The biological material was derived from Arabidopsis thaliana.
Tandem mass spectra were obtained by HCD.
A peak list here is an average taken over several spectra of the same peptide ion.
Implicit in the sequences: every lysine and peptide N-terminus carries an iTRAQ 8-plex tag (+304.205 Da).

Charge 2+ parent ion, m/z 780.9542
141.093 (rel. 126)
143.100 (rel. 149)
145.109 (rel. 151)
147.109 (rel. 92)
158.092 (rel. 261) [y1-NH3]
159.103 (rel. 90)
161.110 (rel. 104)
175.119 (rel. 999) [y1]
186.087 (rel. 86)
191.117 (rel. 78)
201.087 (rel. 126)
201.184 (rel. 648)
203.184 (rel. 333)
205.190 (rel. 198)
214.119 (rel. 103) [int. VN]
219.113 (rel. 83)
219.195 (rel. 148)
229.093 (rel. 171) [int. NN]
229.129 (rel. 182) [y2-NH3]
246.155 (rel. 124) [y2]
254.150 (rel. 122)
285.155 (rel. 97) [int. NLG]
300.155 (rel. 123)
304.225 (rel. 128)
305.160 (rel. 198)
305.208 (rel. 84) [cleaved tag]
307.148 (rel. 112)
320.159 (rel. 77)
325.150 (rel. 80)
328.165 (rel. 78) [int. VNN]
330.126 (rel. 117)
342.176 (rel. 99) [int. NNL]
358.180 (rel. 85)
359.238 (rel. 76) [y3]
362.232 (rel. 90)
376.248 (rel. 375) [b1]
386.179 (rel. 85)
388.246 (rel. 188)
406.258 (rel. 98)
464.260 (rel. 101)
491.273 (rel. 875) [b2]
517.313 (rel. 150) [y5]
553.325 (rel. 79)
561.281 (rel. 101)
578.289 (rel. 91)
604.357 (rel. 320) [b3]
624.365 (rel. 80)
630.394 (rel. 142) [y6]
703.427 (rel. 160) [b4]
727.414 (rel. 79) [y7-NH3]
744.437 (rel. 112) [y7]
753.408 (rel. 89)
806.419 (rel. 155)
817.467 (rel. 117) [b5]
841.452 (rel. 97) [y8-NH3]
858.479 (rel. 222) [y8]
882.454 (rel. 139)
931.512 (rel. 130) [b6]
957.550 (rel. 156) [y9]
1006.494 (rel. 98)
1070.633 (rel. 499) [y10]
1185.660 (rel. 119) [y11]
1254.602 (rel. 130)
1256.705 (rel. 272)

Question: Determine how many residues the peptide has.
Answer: It has 12 residues.

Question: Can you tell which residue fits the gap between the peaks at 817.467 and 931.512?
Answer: The gap comes to 114.045. The residue that fits is asparagine (N), residue mass 114.043.

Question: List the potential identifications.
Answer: ADLVNNLGTIAR
Confidence: 99%
Other contenders: none found